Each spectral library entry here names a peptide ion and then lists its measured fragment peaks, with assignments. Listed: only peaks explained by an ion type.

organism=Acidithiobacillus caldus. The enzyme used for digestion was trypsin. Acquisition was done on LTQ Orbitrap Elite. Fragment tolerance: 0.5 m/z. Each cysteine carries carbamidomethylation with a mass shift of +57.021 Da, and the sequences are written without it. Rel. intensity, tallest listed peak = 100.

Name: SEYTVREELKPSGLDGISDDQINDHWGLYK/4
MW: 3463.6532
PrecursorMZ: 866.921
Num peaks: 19
637.3 17 y10^2+
666.4 24 y5
694.9 17 y11^2+
744.4 39 y20^3+
803.4 19 y6
853.0 20 b15^2+
881.0 15 y15^2+
994.5 40 b8
995.5 18 b8 M+1
1024.0 15 y18^2+
1032.5 33 y8
1033.5 18 y8 M+1
1039.1 17 b19^2+
1096.5 47 b20^2+
1107.5 100 b9
1108.6 43 b9 M+1
1115.6 56 y20^2+
1235.7 51 b10
1236.6 31 b10 M+1
Confidence: very strong